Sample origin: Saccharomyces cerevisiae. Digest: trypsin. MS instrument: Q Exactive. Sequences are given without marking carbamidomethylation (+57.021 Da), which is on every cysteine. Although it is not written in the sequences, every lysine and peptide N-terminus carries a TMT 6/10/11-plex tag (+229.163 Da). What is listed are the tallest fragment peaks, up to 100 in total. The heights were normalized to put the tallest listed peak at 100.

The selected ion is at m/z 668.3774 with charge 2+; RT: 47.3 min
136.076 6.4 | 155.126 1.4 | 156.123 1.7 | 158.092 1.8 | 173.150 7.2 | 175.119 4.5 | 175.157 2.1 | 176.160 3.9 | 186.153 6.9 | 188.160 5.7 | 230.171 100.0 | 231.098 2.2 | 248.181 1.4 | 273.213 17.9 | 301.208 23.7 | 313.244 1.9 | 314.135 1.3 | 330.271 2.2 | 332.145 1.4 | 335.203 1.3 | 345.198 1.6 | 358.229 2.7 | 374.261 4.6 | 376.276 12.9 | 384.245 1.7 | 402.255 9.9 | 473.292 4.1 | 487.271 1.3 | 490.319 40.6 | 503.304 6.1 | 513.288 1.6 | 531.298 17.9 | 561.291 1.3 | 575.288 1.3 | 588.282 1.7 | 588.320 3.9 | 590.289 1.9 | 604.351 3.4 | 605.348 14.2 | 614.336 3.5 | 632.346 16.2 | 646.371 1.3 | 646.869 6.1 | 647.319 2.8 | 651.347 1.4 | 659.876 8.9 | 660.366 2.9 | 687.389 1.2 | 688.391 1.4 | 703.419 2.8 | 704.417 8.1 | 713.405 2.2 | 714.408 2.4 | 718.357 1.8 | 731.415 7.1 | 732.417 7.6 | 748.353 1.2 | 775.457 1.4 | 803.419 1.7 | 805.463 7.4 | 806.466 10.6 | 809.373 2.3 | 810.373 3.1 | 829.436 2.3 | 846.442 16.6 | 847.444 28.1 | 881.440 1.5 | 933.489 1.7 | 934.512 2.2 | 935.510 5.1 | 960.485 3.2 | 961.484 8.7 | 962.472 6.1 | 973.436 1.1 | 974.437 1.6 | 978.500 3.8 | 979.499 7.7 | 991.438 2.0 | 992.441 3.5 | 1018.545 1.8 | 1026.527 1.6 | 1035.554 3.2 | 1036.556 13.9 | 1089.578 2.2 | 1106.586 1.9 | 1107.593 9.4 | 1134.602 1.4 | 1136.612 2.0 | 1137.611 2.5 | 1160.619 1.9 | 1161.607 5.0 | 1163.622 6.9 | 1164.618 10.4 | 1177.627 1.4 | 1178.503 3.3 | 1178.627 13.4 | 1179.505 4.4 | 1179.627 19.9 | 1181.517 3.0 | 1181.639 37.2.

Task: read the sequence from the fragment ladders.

Charge 2+ and m/z 668.3774 put the neutral mass of the precursor at 1334.740 Da.

With water plus a proton (19.018) as the starting point, the y ladder from the C-terminus reads:
y1 376.276: +357.258 = K(+229.16)
y2 490.319: +114.043 = N
y3 605.348: +115.029 = D
y4 704.417: +99.069 = V
y5 805.463: +101.046 = T
y6 934.512: +129.049 = E
y7 1035.554: +101.042 = T
Mass difference, last y ion to MH+: 300.19 = A with the terminal +229.16

We read the b series from the N-terminus, starting from a proton (1.007):
b1 301.208: +300.201 = A with the terminal +229.16
b2 402.255: +101.047 = T
b3 531.298: +129.043 = E
b4 632.346: +101.048 = T
b5 731.415: +99.069 = V
b6 846.442: +115.027 = D
b7 960.485: +114.043 = N
MH+ less water exceeds the last b ion by 357.25, corresponding to K(+229.16)

The spectrum is assigned to ATETVDNK, calculated mass 1334.745 Da.

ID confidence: 99%
Identified fragments: intact tag at 230.171 | a1+ at 273.213 | b1+ at 301.208 | internal TET-H2O at 314.135 | internal TET at 332.145 | a2+ at 374.261 | y1+ at 376.276 | b2-H2O+ at 384.245 | b2+ at 402.255 | y2-NH3+ at 473.292 | y2+ at 490.319 | a3+ at 503.304 | b3-H2O+ at 513.288 | b3+ at 531.298 | y3-NH3+ at 588.320 | a4+ at 604.351 | y3+ at 605.348 | b4-H2O+ at 614.336 | b4+ at 632.346 | y4-NH3+ at 687.389 | a5+ at 703.419 | y4+ at 704.417 | b5-H2O+ at 713.405 | b5+ at 731.415 | y5+ at 805.463 | b6+ at 846.442 | y6+ at 934.512 | b7+ at 960.485 | y7+ at 1035.554